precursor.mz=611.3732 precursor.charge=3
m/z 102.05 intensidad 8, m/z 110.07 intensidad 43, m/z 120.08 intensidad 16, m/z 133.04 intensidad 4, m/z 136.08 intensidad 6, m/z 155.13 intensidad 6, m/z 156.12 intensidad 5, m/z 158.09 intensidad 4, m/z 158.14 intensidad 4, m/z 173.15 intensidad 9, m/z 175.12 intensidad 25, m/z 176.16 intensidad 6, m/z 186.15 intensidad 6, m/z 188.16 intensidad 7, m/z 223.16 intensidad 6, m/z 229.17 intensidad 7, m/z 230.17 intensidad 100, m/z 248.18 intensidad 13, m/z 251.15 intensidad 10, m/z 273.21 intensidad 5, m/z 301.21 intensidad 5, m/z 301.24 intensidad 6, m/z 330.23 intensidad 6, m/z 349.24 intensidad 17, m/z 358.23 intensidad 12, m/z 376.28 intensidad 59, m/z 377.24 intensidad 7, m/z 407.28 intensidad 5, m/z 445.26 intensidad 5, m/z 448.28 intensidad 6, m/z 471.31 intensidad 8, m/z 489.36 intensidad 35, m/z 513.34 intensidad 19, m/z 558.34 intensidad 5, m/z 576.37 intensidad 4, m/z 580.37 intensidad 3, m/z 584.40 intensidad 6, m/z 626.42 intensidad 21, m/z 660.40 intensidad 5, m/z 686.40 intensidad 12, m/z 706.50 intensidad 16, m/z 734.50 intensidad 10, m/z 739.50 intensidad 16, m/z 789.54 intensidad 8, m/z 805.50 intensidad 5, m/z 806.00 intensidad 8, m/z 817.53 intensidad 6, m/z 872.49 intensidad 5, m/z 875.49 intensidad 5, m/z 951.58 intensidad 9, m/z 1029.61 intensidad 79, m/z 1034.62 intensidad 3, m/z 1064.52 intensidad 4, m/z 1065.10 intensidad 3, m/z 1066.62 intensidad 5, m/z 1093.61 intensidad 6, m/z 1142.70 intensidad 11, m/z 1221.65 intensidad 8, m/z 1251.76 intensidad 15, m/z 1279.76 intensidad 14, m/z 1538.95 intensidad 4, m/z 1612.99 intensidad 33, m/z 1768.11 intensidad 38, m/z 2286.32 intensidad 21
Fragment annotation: immonium H = 110.07; immonium F = 120.08; whole tag = 230.17; a(1) = 349.24; y(1) = 376.28; b(1) = 377.24; y(2) = 489.36; y(3) = 626.42; a(2) = 706.50; b(2) = 734.50; y(4) = 739.50; b(3)-CH4SO = 817.53; y(6) = 951.58; b(5)-CH4SO = 1029.61; y(7)-CH4SO = 1034.62; b(5) = 1093.61; b(6)-CH4SO = 1142.70; b(7)-CH4SO = 1279.76
Top hit: (+229.16)-FK(+229.16)M(+15.99)PDLHLK(+229.16)
Certainty: almost certain
Could also be: n/a
Modifications: a TMT 6/10/11-plex tag on the N-terminus, a TMT 6/10/11-plex tag on K2, oxidation on M3 and a TMT 6/10/11-plex tag on K9; Theoretical neutral mass: 1831.0998 Da; Precursor mass error: -1.1 ppm; Bond coverage: 7 of 8; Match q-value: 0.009; Organism: Homo sapiens; Residues whose order the peaks leave open: P4-D5

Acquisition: Taxonomy: Homo sapiens. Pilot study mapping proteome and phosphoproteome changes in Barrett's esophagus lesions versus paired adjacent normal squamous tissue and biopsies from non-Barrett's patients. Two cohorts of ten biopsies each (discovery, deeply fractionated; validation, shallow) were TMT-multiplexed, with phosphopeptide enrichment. Sample details: material: esophageal biopsy; multiplexed: Barrett's esophagus, paired adjacent normal and non-Barrett's control biopsies. Digested with trypsin. Tandem mass spectra were obtained on Q Exactive HF-X. Fragment peaks have been charge-reduced to 1+ wherever their charge could be determined.